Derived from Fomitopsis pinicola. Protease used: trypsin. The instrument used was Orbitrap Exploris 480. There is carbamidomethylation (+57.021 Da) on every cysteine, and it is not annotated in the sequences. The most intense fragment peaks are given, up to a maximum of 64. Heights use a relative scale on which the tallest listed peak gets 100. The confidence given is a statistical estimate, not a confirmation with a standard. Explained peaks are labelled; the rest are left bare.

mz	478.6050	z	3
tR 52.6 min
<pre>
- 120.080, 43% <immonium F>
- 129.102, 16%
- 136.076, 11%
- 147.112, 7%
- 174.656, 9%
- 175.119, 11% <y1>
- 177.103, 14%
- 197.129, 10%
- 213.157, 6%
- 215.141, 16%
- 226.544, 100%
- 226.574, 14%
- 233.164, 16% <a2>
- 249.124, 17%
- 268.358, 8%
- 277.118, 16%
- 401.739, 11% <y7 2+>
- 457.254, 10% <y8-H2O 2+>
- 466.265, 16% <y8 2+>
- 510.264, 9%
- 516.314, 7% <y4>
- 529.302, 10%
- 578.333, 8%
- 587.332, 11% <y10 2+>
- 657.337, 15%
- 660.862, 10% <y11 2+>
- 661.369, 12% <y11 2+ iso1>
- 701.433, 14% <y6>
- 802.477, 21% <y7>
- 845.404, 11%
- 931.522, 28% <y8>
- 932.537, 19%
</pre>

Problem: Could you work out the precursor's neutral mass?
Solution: The calculation (m/z − 1.00728) × 3 returns 1432.793 Da.

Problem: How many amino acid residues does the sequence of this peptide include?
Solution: It has 12 residues.

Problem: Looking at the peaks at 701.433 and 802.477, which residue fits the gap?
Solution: Gap 101.044: threonine (T), residue mass 101.048.

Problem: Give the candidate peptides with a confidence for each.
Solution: IFEIETGKELVR
Match confidence: very strong
Other candidates: none

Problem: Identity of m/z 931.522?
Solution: The ion at m/z 931.522 is y8, corresponding to the last 8 residues (ETGKELVR), charge 1+.

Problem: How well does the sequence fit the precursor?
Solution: Calculated m/z: 478.6048; error: +0.4 ppm.